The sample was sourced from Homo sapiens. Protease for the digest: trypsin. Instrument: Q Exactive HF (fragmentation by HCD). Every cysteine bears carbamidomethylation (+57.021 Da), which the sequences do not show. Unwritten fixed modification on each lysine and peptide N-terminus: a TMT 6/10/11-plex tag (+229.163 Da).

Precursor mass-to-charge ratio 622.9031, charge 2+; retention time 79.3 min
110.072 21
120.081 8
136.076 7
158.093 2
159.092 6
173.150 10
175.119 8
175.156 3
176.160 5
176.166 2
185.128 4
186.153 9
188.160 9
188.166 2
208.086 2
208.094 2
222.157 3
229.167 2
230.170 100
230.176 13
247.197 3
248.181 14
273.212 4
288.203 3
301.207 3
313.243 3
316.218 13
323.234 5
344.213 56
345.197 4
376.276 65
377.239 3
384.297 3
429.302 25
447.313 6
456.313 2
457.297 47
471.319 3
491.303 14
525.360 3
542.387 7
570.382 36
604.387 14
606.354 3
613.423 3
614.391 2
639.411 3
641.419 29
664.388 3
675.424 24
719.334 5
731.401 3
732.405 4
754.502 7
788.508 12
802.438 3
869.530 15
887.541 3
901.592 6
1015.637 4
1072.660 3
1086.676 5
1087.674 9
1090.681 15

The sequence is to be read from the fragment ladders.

The 2+ precursor at m/z 622.9031 corresponds to a neutral mass of 1243.792 Da.

y ladder, starting at 19.018 for water plus a proton, read from the C-terminus:
y1 376.276: +357.258 = K(+229.16)
y2 491.303: +115.027 = D
y3 604.387: +113.084 = L/I
y4 675.424: +71.037 = A
y5 788.508: +113.084 = L/I
y6 901.592: +113.084 = L/I
Step from the final y ion to the whole peptide (MH+): 343.21 = N with the terminal +229.16

The b series is read from the N-terminus and starts from a proton (1.007):
b1 344.213: +343.206 = N with the terminal +229.16
b2 457.297: +113.084 = L/I
b3 570.382: +113.085 = L/I
b4 641.419: +71.037 = A
b5 754.502: +113.083 = L/I
b6 869.530: +115.028 = D
Delta (MH+ - H2O - last b): 357.26 = K(+229.16)

Match: NLLALDK, calculated mass 1243.791 Da. The steps do not tell L from I, so the letters chosen there are not shown by the ladders.

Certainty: 99%
Matched peaks:
internal-LA: 185.128
intact tag: 230.170
a(1): 316.218
b(1): 344.213
y(1): 376.276
a(2): 429.302
b(2): 457.297
y(2): 491.303
a(3): 542.387
b(3): 570.382
y(3): 604.387
a(4): 613.423
p-NH3 2+: 614.391
b(4): 641.419
y(4): 675.424
b(5): 754.502
y(5): 788.508
b(6): 869.530
y(6): 901.592